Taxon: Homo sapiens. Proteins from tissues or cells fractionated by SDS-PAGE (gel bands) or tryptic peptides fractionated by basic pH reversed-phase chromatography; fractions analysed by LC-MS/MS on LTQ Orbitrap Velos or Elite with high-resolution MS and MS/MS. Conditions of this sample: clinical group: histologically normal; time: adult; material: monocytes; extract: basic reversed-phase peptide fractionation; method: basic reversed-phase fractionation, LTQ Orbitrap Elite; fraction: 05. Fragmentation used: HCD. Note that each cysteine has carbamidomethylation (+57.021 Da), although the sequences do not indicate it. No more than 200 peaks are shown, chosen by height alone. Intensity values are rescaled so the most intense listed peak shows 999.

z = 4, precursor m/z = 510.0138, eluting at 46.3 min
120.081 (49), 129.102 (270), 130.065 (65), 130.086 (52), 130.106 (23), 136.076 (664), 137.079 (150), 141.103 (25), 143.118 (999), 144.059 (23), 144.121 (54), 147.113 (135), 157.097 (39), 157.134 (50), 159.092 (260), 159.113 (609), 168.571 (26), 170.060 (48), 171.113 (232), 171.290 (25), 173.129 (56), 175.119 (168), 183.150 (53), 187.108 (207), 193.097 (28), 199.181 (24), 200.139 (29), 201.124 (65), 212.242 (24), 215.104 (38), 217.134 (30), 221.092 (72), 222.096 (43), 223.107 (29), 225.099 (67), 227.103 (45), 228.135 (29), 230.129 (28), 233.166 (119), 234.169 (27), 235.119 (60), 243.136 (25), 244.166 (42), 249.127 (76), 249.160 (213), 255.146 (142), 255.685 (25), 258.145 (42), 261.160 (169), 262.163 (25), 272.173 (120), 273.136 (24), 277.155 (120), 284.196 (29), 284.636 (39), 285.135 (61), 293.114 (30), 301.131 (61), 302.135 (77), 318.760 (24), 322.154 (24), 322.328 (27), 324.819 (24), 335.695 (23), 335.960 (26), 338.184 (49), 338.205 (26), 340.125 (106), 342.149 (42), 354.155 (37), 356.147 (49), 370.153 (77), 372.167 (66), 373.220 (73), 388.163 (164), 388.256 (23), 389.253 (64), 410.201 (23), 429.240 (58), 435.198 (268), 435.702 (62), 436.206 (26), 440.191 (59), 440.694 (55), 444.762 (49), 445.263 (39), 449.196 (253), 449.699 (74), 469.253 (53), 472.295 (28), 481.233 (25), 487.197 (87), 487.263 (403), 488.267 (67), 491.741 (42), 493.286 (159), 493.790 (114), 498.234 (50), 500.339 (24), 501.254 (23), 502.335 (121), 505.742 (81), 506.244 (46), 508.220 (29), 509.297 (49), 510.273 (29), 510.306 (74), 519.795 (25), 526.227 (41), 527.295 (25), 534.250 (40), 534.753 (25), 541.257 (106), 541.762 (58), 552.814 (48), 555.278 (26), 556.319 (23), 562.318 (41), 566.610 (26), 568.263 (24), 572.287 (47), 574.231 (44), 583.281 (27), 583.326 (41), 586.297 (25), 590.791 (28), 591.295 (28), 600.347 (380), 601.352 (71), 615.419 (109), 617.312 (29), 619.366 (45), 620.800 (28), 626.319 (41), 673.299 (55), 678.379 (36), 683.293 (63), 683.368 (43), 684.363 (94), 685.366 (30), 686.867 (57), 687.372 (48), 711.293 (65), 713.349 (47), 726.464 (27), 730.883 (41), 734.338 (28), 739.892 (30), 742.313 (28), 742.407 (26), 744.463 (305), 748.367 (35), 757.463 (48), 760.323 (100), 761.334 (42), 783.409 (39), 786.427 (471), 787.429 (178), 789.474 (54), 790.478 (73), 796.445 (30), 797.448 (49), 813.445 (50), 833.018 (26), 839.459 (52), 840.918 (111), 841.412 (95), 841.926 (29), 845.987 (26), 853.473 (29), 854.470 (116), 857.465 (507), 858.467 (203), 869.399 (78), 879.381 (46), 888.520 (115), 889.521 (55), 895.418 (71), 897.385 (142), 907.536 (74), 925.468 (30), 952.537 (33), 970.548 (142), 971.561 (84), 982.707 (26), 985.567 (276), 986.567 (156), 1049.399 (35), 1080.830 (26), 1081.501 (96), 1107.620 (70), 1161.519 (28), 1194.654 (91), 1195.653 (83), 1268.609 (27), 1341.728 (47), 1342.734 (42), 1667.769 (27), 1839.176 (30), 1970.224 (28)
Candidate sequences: {"AVSVDSHFSHLAWINTPR": 0.99}
Molecular formula: C92H137N27O26 | Mass error: +1.6 ppm | Matched intensity: 35%
Annotation: 120.081 imm F | 143.118 a2 | 144.121 a2 13C | 159.092 imm W | 171.113 b2 | 175.119 y1 | 255.146 y2-NH3 | 258.145 b3 | 272.173 y2 | 302.135 internal SVD | 338.184 internal SHL | 340.125 internal DSH | 354.155 internal SHF-H2O | 372.167 internal SHF | 373.220 y3 | 429.240 y7^2 | 469.253 y4-H2O | 487.197 internal DSHF | 487.263 y4 | 488.267 y4 13C | 534.250 b10^2 | 534.753 b10^2 13C | 541.257 b6-H2O | 583.326 y5-NH3 | 590.791 b11^2 | 591.295 b11^2 13C | 600.347 y5 | 601.352 y5 13C | 617.312 b12-H2O^2 | 730.883 y12-H2O^2 | 739.892 y12^2 | 783.409 y13^2 | 786.427 y6 | 787.429 y6 13C | 839.459 y7-H2O | 840.918 y14^2 | 841.412 y14^2 13C | 857.465 y7 | 858.467 y7 13C | 952.537 y8-H2O | 970.548 y8